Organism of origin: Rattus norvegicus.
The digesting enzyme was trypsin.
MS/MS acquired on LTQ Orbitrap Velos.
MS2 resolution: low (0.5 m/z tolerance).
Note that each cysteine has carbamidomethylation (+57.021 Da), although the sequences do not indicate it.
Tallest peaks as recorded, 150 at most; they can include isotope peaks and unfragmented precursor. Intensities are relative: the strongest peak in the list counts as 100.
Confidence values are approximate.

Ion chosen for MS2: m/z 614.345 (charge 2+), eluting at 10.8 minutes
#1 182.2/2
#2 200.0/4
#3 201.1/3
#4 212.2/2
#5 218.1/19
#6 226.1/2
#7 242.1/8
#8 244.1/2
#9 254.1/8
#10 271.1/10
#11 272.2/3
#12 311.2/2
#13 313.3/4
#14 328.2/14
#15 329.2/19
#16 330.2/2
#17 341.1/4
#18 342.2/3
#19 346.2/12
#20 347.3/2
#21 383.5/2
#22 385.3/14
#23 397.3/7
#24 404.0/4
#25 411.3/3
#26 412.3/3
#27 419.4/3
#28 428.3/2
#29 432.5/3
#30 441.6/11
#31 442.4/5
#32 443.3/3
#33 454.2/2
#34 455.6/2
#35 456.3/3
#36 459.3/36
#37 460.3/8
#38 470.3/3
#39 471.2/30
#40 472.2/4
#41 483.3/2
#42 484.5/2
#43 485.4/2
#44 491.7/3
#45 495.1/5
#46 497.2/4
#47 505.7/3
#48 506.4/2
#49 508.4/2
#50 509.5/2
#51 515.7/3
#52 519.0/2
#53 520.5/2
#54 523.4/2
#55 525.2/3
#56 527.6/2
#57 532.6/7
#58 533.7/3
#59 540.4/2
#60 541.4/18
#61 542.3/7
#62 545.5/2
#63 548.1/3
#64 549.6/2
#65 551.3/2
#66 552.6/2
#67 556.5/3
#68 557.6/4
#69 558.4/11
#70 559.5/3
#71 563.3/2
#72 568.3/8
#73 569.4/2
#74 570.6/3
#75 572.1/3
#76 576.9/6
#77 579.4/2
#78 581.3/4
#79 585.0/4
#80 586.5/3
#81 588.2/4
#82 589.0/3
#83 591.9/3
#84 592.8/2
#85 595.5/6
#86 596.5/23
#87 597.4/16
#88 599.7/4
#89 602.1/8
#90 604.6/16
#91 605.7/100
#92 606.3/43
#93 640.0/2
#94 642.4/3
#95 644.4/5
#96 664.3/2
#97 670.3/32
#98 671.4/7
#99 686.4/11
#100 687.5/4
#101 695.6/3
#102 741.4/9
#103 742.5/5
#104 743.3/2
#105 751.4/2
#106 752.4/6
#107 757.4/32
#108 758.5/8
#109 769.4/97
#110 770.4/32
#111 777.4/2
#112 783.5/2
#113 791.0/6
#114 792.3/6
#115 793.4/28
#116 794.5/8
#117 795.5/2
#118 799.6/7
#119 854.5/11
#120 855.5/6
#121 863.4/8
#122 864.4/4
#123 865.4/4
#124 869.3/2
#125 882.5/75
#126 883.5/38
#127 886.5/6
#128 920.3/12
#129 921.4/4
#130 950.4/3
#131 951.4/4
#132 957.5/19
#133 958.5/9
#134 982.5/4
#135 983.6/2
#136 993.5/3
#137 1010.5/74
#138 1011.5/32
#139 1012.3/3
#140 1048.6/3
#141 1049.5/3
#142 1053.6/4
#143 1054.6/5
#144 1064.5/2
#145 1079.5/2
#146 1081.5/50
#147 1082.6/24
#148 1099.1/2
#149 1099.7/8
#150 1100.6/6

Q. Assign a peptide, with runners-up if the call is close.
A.
* NRAEAGAVLQAK, secure, 99%

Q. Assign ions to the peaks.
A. y2 = 218.1, b2-NH3 = 254.1, b2 = 271.1, y3-H2O = 328.2, y3-NH3 = 329.2, y3 = 346.2, b8^2 = 385.3, b4-NH3 = 454.2, y4 = 459.3, y4 isotope = 460.3, b4 = 471.2, b4 isotope = 472.2, b5-NH3 = 525.2, b11^2 or y5-NH3 = 541.4, y5 = 558.4, y5 isotope = 559.5, b6-H2O = 581.3, p-H2O^2 = 605.7, p-NH3^2 = 606.3, b7 = 670.3, b7 isotope = 671.4, y7 = 686.4, y7 isotope = 687.5, b8-H2O = 751.4, y8 = 757.4, y8 isotope = 758.5, b8 = 769.4, b8 isotope = 770.4, b9 = 882.5, b9 isotope = 883.5, y9 = 886.5, y10 = 957.5, y10 isotope = 958.5, b10-NH3 = 993.5, b10 = 1010.5, b10 isotope = 1011.5, b11-NH3 = 1064.5, b11 = 1081.5, b11 isotope = 1082.6

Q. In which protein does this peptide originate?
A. Phakinin (Bfsp2, D3ZER2), residues 287 to 298; it is shared, with other genes numbering 1.

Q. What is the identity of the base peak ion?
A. The peak at m/z 605.7 comes from p-H2O^2, that is, the whole peptide after loss of water.